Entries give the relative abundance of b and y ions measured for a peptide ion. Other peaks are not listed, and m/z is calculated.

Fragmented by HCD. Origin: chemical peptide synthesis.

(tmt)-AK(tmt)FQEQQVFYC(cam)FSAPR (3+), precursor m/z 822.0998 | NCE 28
175.1190 [7] (y1) | 272.1717 [18] (y2) | 301.2073 [5] (b1) | 329.7362 [7] (b2++) | 343.2088 [10] (y3)
403.2704 [10] (b3++) | 430.2408 [10] (y4) | 467.2997 [23] (b4++) | 524.2394 [2] (y8++) | 531.8210 [48] (b5++)
577.3093 [13] (y5) | 595.8503 [52] (b6++) | 658.4652 [3] (b2) | 659.8796 [100] (b7++) | 709.4138 [85] (b8++)
737.3399 [22] (y6) | 782.9481 [41] (b9++) | 864.4797 [14] (b10++) | 900.4033 [23] (y7) | 933.5922 [3] (b4)
944.4950 [5] (b11++) | 1047.4717 [35] (y8) | 1082.5460 [2] (y15++) | 1145.5902 [3] (b15++) | 1146.5400 [17] (y9)
1190.6934 [3] (b6) | 1402.6572 [3] (y11)

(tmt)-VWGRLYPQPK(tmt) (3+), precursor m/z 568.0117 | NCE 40
237.1679 [3] (y2++) | 329.2386 [23] (b1) | 349.7236 [3] (y4++) | 364.7239 [19] (b4++) | 376.2757 [16] (y1)
421.2659 [3] (b5++) | 473.3285 [100] (y2) | 502.7976 [6] (b6++) | 515.3179 [9] (b2) | 551.3240 [4] (b7++)
572.3394 [7] (b3) | 594.3585 [3] (y8++) | 615.3533 [9] (b8++) | 663.8796 [1] (b9++) | 687.3982 [15] (y9++)
698.4398 [31] (y4) | 728.4405 [3] (b4) | 841.5246 [2] (b5) | 861.5032 [6] (y5) | 974.5872 [2] (y6)
1004.5879 [4] (b6) | 1101.6406 [1] (b7) | 1229.6992 [6] (b8) | 1373.7891 [4] (y9)

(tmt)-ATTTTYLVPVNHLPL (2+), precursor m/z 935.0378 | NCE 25
229.1547 [2] (y2) | 342.2387 [2] (y3) | 479.2976 [1] (y4) | 764.4221 [64] (b12++) | 789.4617 [5] (y7)
820.9641 [100] (b13++) | 868.4614 [2] (b6) | 869.4905 [2] (b14++) | 981.5454 [5] (b7) | 1080.6139 [24] (b8)
1276.7350 [2] (b10) | 1390.7780 [3] (b11)

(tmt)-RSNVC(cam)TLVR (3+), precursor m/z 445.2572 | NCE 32
175.1190 [100] (y1) | 193.6393 [8] (b1++) | 237.1553 [4] (b2++) | 274.1874 [9] (y2) | 294.1768 [11] (b3++)
324.6785 [5] (y5++) | 343.7110 [4] (b4++) | 387.2714 [15] (y3) | 423.7263 [13] (b5++) | 474.2502 [62] (b6++)
474.7502 [23] (y8++) | 488.3191 [41] (y4) | 530.7922 [60] (b7++) | 580.3264 [28] (b8++) | 648.3497 [49] (y5)
747.4182 [9] (y6) | 947.4930 [6] (b6) | 948.4931 [9] (y8) | 1060.5770 [9] (b7)

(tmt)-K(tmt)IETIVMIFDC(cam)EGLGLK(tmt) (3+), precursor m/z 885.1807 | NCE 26
376.2757 [30] (y1) | 489.3598 [13] (y2) | 503.2837 [4] (y7++) | 522.3469 [11] (b5++) | 546.3813 [76] (y3)
571.8811 [35] (b6++) | 634.3314 [11] (y9++) | 637.4014 [74] (b7++) | 659.4653 [11] (y4) | 690.8734 [5] (y10++)
693.9434 [92] (b8++) | 716.4868 [41] (y5) | 767.4776 [36] (b9++) | 824.9910 [51] (b10++) | 845.5294 [19] (y6)
905.0063 [26] (b11++) | 969.5276 [69] (b12++) | 998.0384 [52] (b13++) | 1005.5601 [30] (y7) | 1054.5804 [100] (b14++)
1083.0912 [34] (b15++) | 1120.5870 [41] (y8) | 1139.6332 [46] (b16++) | 1142.7549 [10] (b6) | 1267.6554 [49] (y9)
1273.7954 [11] (b7) | 1380.7395 [14] (y10) | 1386.8795 [12] (b8) | 1511.7799 [15] (y11) | 1533.9479 [6] (b9)

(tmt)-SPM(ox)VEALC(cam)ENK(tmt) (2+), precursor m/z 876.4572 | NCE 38
317.2022 [100] (b1) | 376.2757 [30] (y1) | 414.2550 [2] (b2) | 490.3187 [36] (y2) | 561.2904 [6] (b3)
619.3613 [18] (y3) | 660.3588 [3] (b4) | 779.3919 [34] (y4) | 789.4014 [4] (b5) | 860.4385 [4] (b6)
892.4760 [18] (y5) | 963.5131 [22] (y6) | 973.5226 [2] (b7) | 1092.5557 [12] (y7) | 1191.6241 [7] (y8)
1435.7123 [1] (y10)